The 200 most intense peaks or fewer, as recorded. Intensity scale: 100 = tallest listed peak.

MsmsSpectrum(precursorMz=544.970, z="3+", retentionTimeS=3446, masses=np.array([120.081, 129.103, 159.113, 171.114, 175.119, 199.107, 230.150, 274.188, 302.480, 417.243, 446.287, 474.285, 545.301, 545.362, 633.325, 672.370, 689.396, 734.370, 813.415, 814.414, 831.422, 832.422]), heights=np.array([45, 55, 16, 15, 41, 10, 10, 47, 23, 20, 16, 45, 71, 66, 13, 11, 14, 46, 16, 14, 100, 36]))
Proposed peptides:
#1 TKVFVNLPTTDLER	almost certain
Modifications: none; Molecular formula: C73H121N19O23; Monoisotopic mass: 1631.8883 Da; Intensity explained: 54%; Bond coverage: 7 of 13; Observed mass: 1631.888 Da
Marked peaks: [(120.08, "Imm-F"), (171.11, "int PT-CO"), (175.12, "y1+"), (199.11, "int PT"), (230.15, "b2+"), (417.24, "y3+"), (633.33, "y5+"), (672.37, "b6-NH3+"), (689.40, "b6+"), (734.37, "y6+"), (813.42, "y7-H2O+"), (814.41, "y7-H2O+ M+1"), (831.42, "y7+"), (832.42, "y7+ M+1")]

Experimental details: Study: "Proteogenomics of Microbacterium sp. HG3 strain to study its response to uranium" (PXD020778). Material from Microbacterium sp. was analysed. The protease used was trypsin. The spectra were recorded on Q Exactive HF.